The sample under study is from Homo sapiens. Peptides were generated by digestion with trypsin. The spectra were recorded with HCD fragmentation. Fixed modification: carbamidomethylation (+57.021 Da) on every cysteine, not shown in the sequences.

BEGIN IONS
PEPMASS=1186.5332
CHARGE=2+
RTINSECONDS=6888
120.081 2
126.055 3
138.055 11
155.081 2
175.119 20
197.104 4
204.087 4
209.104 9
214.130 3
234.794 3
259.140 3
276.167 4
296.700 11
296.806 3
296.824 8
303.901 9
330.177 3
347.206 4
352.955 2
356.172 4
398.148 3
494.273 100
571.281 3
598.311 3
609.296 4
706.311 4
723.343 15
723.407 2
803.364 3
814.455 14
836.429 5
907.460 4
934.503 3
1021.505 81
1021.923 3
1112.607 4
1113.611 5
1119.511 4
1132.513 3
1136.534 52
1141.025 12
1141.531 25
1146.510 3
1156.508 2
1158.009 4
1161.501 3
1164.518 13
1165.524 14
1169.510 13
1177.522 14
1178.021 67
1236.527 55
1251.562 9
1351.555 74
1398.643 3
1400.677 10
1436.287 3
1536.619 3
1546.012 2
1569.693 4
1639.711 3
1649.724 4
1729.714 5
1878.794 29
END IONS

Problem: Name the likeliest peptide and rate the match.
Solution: GRVCGLCGNFDDNAINDFATR (99%)

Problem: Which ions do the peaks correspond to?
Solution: 120.081: Imm-F; 175.119: y1+; 197.104: b2-NH3+; 214.130: b2+; 259.140: y2-NH3+; 276.167: y2+; 330.177: y3-NH3+; 347.206: y3+; 494.273: y4+; 609.296: y5+; 706.311: y6-NH3+; 723.343: y6+; 803.364: b7+; 836.429: y7+; 907.460: y8+; 1021.505: y9+; 1021.923: y18-NH3++; 1119.511: y10-NH3+; 1136.534: y10+; 1158.009: y20++; 1177.522: parent-H2O++; 1178.021: parent-NH3++; 1236.527: b11+; 1251.562: y11+; 1351.555: b12+; 1398.643: y12+; 1536.619: b14+; 1569.693: y14+; 1649.724: b15+; 1729.714: y15+; 1878.794: b17+